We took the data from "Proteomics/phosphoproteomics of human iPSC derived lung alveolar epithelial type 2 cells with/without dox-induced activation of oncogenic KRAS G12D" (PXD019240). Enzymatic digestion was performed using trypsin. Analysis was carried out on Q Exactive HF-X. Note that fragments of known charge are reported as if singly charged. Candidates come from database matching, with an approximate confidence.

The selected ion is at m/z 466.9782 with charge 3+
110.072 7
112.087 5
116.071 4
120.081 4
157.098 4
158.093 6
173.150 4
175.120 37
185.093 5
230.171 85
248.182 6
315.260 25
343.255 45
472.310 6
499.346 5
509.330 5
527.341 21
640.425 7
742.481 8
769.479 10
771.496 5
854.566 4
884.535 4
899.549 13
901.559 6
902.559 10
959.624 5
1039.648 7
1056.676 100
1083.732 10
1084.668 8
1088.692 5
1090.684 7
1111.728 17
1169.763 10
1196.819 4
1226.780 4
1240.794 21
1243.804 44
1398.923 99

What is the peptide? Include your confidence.
(+229.16)-LPSLNK(+229.16)LR
Posterior probability: 0.99
Other contenders: none found

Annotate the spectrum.
- 112.087: imm R-NH3
- 157.098: int. PS-CO
- 158.093: y1-NH3
- 175.120: y1
- 185.093: int. PS
- 230.171: cleaved tag
- 315.260: a1
- 343.255: b1
- 472.310: int. NK(+229.16)
- 499.346: a3
- 509.330: b3-H2O
- 527.341: b3
- 640.425: b4
- 742.481: y4-NH3
- 769.479: int. PSLNK(+229.16)
- 959.624: y6
- 1039.648: y7-NH3
- 1056.676: y7
- 1083.732: a6
- 1111.728: b6
- 1398.923: precursor

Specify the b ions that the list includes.
b1, b3, b4 and b6.

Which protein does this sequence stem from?
Acidic leucine-rich nuclear phosphoprotein 32 family member E (ANP32E, Q9BTT0), residues 60 to 67.

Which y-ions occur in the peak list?
y1, y6 and y7.

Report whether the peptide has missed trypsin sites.
Missed sites: 1, after K6.